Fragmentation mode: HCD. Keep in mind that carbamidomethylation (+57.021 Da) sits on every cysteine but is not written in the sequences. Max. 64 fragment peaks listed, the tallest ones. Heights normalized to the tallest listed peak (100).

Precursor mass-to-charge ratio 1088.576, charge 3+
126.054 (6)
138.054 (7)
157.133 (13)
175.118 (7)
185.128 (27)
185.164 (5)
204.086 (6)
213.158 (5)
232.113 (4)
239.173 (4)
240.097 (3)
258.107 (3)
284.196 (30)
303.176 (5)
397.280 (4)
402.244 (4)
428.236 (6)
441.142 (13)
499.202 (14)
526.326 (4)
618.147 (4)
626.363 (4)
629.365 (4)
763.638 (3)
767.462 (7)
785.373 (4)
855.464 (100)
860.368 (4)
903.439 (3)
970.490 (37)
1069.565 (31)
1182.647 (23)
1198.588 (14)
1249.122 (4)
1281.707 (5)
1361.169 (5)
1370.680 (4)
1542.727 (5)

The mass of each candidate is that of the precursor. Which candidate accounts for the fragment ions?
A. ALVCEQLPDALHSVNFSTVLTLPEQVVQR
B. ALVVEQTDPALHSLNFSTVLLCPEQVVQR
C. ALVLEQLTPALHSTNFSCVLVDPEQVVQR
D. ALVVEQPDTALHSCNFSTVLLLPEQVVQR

Answer: C
Matched b and y ions: 8 for A, 8 for B, 17 for C and 8 for D.

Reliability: near certain, 99%
Ions assigned:
  157.13 a2
  175.12 y1
  185.13 b2
  185.16 internal LV-CO
  213.16 internal LV
  240.10 internal EQ-H2O
  258.11 internal EQ
  284.20 b3
  303.18 y2
  397.28 b4
  402.24 y3
  428.24 y7++
  526.33 b5
  629.37 y5
  767.46 b7
  855.46 y7
  970.49 y8
  1069.57 y9
  1182.65 y10
  1198.59 y21++
  1249.12 y22++
  1281.71 y11
  1361.17 y24-NH3++